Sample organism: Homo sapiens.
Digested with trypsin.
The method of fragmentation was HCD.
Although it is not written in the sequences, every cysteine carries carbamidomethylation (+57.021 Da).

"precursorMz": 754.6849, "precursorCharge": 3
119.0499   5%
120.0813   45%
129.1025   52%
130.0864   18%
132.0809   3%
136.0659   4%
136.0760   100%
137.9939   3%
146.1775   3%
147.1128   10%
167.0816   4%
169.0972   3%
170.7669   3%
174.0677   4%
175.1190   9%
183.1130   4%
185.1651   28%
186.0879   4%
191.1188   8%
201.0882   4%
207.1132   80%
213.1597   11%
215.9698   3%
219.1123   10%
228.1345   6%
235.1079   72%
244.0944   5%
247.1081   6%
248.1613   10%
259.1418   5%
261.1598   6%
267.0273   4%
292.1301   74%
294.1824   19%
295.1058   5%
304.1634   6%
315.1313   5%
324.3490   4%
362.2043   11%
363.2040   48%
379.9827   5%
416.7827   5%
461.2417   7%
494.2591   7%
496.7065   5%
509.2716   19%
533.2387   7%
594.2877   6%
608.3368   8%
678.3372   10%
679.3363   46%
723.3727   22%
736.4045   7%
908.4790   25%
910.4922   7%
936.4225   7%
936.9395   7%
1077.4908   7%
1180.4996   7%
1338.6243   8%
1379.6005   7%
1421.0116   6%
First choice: YAGVFAENAEDADGKDVFNTK selected as M+1
Reliability: probable
Next best: YAGVFAEN[Deamidated]AEDADGKDVFNTK [outside chance]
Mods: none
Chemical formula: C99H145N25O36
Explained intensity: 64%
Cleavages seen: 10 of 20
Source protein: C1GALT1-specific chaperone 1 (C1GALT1C1, Q96EU7)
Location: 229-249
Precursor neutral mass: 2261.033 Da (M+1 peak)
Peak identities (first sequence): 147.1128 y1+; 248.1613 y2+; 362.2043 y3+; 509.2716 y4+; 608.3368 y5+; 723.3727 y6+; 908.4790 y8+; 1338.6243 y12+; 235.1079 b2+; 292.1301 b3+; 129.1025 y1-H2O+; 130.0864 y1-NH3+; 207.1132 a2+; 186.0879 internal-NA; 191.1188 internal-FA-CO; 201.0882 internal-AE; 219.1123 internal-FA; 228.1345 internal-AGV; 244.0944 internal-EN; 304.1634 internal-GVF; 315.1313 internal-AEN; 120.0813 imm F; 136.0760 imm Y